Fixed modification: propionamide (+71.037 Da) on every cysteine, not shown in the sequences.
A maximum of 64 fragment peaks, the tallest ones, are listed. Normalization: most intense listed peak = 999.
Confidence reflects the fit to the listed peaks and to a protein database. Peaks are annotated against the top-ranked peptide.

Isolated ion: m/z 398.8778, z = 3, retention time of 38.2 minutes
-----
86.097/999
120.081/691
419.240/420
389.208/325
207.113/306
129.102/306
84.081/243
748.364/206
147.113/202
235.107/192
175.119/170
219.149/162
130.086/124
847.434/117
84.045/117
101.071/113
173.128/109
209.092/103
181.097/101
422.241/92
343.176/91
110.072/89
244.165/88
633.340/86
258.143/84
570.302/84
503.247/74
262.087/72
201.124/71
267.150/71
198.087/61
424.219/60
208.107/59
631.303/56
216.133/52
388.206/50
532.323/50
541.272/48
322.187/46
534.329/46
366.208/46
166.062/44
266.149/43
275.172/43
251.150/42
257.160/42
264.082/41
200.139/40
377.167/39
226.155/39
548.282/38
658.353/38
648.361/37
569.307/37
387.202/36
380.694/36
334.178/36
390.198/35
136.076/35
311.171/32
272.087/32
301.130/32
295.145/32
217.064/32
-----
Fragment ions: 147.113 = y_1 +K, 244.165 = y_2 +P, 633.340 = y_5 +CSK, 748.364 = y_6 +D, 847.434 = y_7 +V, 424.219 = y_7++, 541.272 = y_9++ +SF, 201.124 = b_2 +IS, 129.102 = y_1-H2O, 130.086 = y_1-NH3, 226.155 = y_2-H2O, 173.128 = a_2, 334.178 = SFV internal, 84.081 = imm(K-NH3), 86.097 = imm(L/I), 120.081 = imm(F)
Best hit: ISFVDCSKPK
How sure: 0.99
Molecular formula: C53H87N13O16S; Calculated monoisotopic mass: 1193.6114 Da; Error: +0.1 ppm; Intensity explained: 47%; Bond coverage: 7 of 9; Order not fixed by the main ion series: C6-K8

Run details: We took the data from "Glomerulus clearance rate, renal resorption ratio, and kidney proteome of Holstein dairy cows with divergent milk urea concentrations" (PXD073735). This sample is of Bos taurus origin. Experimental condition: strain: German Holstein; material: kidney cortex and medulla; medium: total mixed ration, 15% crude protein. Protease: trypsin. The measurements were made on Q Exactive HF.